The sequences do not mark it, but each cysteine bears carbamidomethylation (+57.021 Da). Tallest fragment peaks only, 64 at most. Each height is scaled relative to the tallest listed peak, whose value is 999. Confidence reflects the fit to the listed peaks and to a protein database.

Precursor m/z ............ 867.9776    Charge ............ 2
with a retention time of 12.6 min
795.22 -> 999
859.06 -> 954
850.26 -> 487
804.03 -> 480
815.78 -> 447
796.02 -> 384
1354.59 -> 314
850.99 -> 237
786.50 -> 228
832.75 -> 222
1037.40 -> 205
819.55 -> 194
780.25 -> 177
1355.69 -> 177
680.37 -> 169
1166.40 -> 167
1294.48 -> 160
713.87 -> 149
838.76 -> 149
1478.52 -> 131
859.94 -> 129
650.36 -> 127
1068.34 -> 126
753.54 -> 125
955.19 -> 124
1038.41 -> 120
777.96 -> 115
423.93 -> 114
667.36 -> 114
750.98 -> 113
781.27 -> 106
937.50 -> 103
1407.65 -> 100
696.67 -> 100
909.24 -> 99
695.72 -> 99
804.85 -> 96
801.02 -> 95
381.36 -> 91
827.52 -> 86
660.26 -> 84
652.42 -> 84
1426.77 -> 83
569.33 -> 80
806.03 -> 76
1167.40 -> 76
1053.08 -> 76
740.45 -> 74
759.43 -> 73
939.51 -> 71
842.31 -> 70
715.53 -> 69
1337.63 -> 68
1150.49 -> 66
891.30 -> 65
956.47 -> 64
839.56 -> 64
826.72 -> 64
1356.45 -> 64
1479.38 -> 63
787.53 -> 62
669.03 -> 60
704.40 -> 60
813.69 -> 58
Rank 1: KQALKEKELGNDAYK
Est. probability: 0.99
Modifications: none; Elemental formula: C76H127N21O25; Organism: Homo sapiens; Observed mass: 1733.941 Da; Order not fixed by the main ion series: A3-L4, L9-D12, A13-K15
Peak identities: 780.25 y7 | 909.24 y8 | 1037.40 y9 | 1166.40 y10 | 1294.48 y11 | 1478.52 y13 | 804.03 y14++ | 569.33 b5 | 1354.59 b12 | 891.30 y8-H2O | 680.37 b6-H2O | 1337.63 b12-NH3 | 795.22 b14++ or y14-H2O++ | 1407.65 y12 or b13-H2O | 859.06 precursor-H2O++ | 781.27 y7 isotope | 1038.41 y9 isotope | 1167.40 y10 isotope | 1355.69 b12 isotope | 1479.38 y13 isotope

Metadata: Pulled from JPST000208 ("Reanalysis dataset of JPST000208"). The sample originates from Homo sapiens. Sample details: material: cultured cells; health: colorectal cancer; mixed cell lines: SW480 (non-metastatic) and SW620 (metastatic). The protease used was trypsin. Recorded on LTQ Orbitrap Velos. MS2 resolution: low (0.5 m/z tolerance).